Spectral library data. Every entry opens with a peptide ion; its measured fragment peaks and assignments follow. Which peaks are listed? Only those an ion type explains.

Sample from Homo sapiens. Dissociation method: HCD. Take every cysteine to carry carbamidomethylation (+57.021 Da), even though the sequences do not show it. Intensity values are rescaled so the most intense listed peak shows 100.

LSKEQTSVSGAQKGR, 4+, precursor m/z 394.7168
101.071 22 immonium Q
102.056 19 immonium E
129.066 17 internal-GA
159.113 28 internal-SV-CO
173.129 12 a2
175.119 15 y1
187.108 15 internal-SV
216.135 22 internal-SK
232.140 29 y2
236.138 11 y4-NH3++
308.681 17 y6++
352.197 65 y7++
360.234 27 y3
401.729 16 y8++
445.246 14 y9++
459.247 12 y13+++
488.257 21 y14+++
488.293 14 y4
495.771 17 y10++
551.286 14 y11-NH3++
559.326 15 y5
615.313 21 y12-H2O++
616.356 39 y6
624.322 22 y12++
703.385 100 y7
802.448 13 y8
Match probability: 99%

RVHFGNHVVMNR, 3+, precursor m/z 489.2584
110.072 35 immonium H
120.081 6 b2-NH3++
175.119 11 y1
209.140 4 internal-VH-CO
237.135 4 internal-VH
272.135 8 y2-NH3
356.188 6 b6++
378.203 10 y6++
393.236 13 b3
415.713 4 b7-H2O++
416.204 18 b7-NH3++
420.202 19 y3
424.717 39 b7++
474.251 9 b8++
483.582 23 precursor-NH3+++
502.244 5 y4-NH3
512.307 3 a4
519.271 100 y4
540.303 5 b4
597.328 9 b5
618.339 53 y5
683.374 8 a6
694.341 6 b6-NH3
711.368 45 b6
755.395 6 y6
820.434 4 a7
831.400 11 b7-NH3
848.426 11 b7
Match probability: 99%

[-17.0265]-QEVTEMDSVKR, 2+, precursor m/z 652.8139
173.129 12 internal-VT-CO
175.120 45 y1
183.114 13 internal-VT-H2O
201.125 30 internal-VT
203.104 14 internal-TE-CO
213.088 22 a2
231.099 27 internal-TE
241.083 13 b2
303.216 16 y2
312.157 23 a3
340.152 28 b3
423.190 51 b4-H2O
423.713 13 y7-H2O++
432.718 13 y7++
441.201 45 b4
483.242 60 y8++
489.317 42 y4
532.777 18 y9++
552.233 24 b5-H2O
570.244 10 b5
604.345 60 y5
643.809 16 precursor-H2O++
735.387 100 y6
864.430 72 y7
965.478 69 y8
Match probability: 99%

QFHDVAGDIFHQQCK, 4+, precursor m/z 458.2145
129.102 21 y1-H2O
147.113 12 y1
228.134 25 internal-VAG
244.093 18 internal-AGD
253.093 17 internal-HD
255.608 32 b4-H2O++
256.099 19 b4-NH3++
266.124 12 internal-HQ
285.134 22 internal-FH
307.143 24 y2
350.663 38 y5++
396.166 27 b3-NH3
413.192 12 b3
418.178 11 y3-NH3
424.196 18 y6++
480.740 18 y7++
510.209 31 b4-H2O
511.194 100 b4-NH3
528.222 14 b4
546.234 23 y4-NH3
563.261 20 y4
566.763 39 y9++
602.280 26 y10++
610.259 44 b5-NH3
700.318 50 y5
847.386 29 y6
853.347 13 b8-NH3
Match probability: 99%

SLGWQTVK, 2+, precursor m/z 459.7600
129.103 2 y1-H2O
130.087 3 y1-NH3
147.113 4 y1
159.092 4 immonium W
173.129 100 a2
201.124 12 b2
212.104 4 internal-QT-H2O
216.114 3 internal-GW-CO
230.114 2 internal-QT
244.109 6 internal-GW
246.182 2 y2
258.146 1 b3
315.147 2 internal-WQ
347.230 8 y3
372.168 3 internal-GWQ
426.215 3 b4-H2O
457.278 4 y4-H2O
473.216 6 internal-GWQT
475.289 4 y4
554.274 8 b5-H2O
572.283 2 b5
661.369 5 y5
700.380 4 y6-H2O
718.391 50 y6
Match probability: 90%